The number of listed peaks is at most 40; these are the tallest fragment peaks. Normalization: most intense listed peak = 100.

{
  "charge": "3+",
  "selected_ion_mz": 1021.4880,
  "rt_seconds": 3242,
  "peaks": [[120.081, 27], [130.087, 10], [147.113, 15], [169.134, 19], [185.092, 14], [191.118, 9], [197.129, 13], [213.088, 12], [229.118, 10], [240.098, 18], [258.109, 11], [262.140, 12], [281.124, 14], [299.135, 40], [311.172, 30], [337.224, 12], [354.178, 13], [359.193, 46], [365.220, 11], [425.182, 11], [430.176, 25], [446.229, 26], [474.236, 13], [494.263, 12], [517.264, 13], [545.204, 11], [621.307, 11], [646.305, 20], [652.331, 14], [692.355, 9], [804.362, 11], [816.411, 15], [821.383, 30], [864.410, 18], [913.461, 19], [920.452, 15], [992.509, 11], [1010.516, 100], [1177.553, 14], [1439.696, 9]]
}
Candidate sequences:
1. PVNYFAEVEQIAFDPSNMPPGIEASPDK, probability 99%
Modified residues: none; Precursor mass error: +1.4 ppm; Intensity explained: 88%; Cleavages seen: 17 of 27; Neutral mass: 3061.442 Da
Matched peaks:
y1	147.11
y2	262.14
y3	359.19
y4	446.23
y5	517.26
y6	646.31
y8	816.41
y9	913.46
y10	1010.52
y14	1439.70
b2	197.13
b3	311.17
b4	474.24
b5	621.31
b7	821.38
b8	920.45
b10	1177.55
y1-NH3	130.09
y10-H2O	992.51
b7-NH3	804.36
a2	169.13
PS internal	185.09
DP internal	213.09
EV internal	229.12
EQ-H2O internal	240.10
EQ internal	258.11
PSN-H2O internal	281.12
PSN internal	299.14
PPGI internal	365.22
NYF internal	425.18
PSNM internal	430.18
PPGIE internal	494.26
imm(F)	120.08

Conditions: Origin (species): Homo sapiens. Fragmentation method: HCD.